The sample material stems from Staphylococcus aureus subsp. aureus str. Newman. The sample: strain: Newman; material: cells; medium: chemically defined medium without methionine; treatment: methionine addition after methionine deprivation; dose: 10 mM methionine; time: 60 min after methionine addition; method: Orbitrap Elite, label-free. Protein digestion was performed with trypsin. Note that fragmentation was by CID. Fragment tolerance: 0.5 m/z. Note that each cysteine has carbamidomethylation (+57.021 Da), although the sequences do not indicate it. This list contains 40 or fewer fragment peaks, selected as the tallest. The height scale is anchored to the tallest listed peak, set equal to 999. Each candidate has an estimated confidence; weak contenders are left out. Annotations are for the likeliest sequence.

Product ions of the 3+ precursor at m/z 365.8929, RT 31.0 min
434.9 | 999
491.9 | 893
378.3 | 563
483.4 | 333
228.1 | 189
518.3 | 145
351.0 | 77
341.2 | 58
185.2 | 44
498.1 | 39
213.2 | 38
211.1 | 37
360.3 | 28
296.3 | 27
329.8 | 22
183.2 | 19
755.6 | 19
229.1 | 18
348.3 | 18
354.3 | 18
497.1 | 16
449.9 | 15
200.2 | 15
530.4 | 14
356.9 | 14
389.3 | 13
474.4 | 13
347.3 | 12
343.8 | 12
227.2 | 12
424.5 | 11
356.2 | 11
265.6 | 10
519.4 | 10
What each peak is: 228.1 -> b2; 329.8 -> y5^2+; 341.2 -> b3; 360.3 -> prec-H2O^3+; 378.3 -> y6^2+; 434.9 -> y7^2+; 491.9 -> y8^2+
Possible peptides:
1) INIPQNLRK: 99%
Molecular formula: C48H86N16O13
Calculated monoisotopic mass: 1094.6560 Da
Precursor mass error: +0.8 ppm
Backbone bonds with an ion: 4 of 8
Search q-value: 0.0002
Source protein: Transcriptional regulator MraZ (mraZ, A6QG78)
Protein's organism: Staphylococcus aureus
Precursor neutral mass: 1094.657 Da